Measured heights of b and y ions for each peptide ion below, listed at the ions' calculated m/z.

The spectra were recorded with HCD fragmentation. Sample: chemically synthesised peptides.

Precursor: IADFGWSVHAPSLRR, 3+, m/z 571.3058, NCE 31
175.119 = 7 <y1>
185.128 = 13 <b2>
300.155 = 11 <b3>
350.217 = 1 <y6^2+>
418.746 = 4 <y7^2+>
468.280 = 3 <y8^2+>
511.796 = 12 <y9^2+>
604.836 = 14 <y10^2+>
628.389 = 3 <y5>
633.347 = 46 <y11^2+>
699.426 = 2 <y6>
706.881 = 66 <y12^2+>
764.394 = 100 <y13^2+>
799.913 = 93 <y14^2+>
836.485 = 1 <y7>

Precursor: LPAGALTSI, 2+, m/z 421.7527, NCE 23
132.102 = 58 <y1>
211.144 = 2 <b2>
219.134 = 4 <y2>
410.240 = 2 <b5>
523.324 = 2 <b6>
624.372 = 2 <b7>
632.361 = 2 <y7>
711.404 = 100 <b8>
729.414 = 8 <y8>

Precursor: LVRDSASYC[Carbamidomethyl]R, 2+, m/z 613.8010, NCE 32
175.119 = 100 <y1>
213.160 = 40 <b2>
335.150 = 13 <y2>
369.261 = 21 <b3>
484.288 = 50 <b4>
507.725 = 29 <y8^2+>
557.259 = 17 <y9^2+>
571.320 = 9 <b5>
585.245 = 42 <y4>
642.357 = 23 <b6>
656.282 = 29 <y5>
729.389 = 49 <b7>
743.314 = 92 <y6>
858.341 = 91 <y7>
892.452 = 71 <b8>
1052.483 = 37 <b9>

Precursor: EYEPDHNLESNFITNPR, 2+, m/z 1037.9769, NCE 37
175.119 = 17 <y1>
272.172 = 60 <y2>
293.113 = 19 <b2>
386.215 = 21 <y3>
422.156 = 3 <b3>
487.262 = 41 <y4>
600.346 = 25 <y5>
721.363 = 24 <y12^2+>
747.415 = 23 <y6>
771.294 = 5 <b6>
827.403 = 14 <y14^2+>
861.458 = 28 <y7>
885.337 = 6 <b7>
948.490 = 97 <y8>
998.421 = 4 <b8>
1077.532 = 91 <y9>
1190.616 = 80 <y10>
1304.659 = 100 <y11>
1441.718 = 30 <y12>
1556.745 = 7 <y13>
1653.798 = 22 <y14>

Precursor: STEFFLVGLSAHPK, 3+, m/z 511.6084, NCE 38
147.113 = 47 <y1>
189.087 = 22 <b2>
191.116 = 11 <y3^2+>
244.166 = 50 <y2>
318.130 = 23 <b3>
381.224 = 26 <y3>
452.262 = 8 <y4>
465.198 = 15 <b4>
539.294 = 63 <y5>
612.266 = 13 <b5>
652.378 = 23 <y6>
709.399 = 100 <y7>
808.468 = 40 <y8>
921.552 = 13 <y9>

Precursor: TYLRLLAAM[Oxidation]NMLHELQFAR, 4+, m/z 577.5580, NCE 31
175.119 = 20 <y1>
265.118 = 23 <b2>
393.224 = 17 <y3>
450.738 = 36 <y7^2+>
507.280 = 7 <y8^2+>
521.283 = 18 <y4>
534.303 = 13 <b4>
572.800 = 6 <y9^2+>
629.822 = 25 <y10^2+>
634.367 = 27 <y5>
644.010 = 12 <y16^3+>
647.388 = 23 <b5>
681.705 = 100 <y17^3+>
703.339 = 37 <y11^2+>
736.059 = 28 <y18^3+>
738.858 = 29 <y12^2+>
760.472 = 22 <b6>
763.410 = 40 <y6>
774.377 = 36 <y13^2+>
831.509 = 27 <b7>
900.469 = 59 <y7>
902.546 = 14 <b8>
1013.553 = 20 <y8>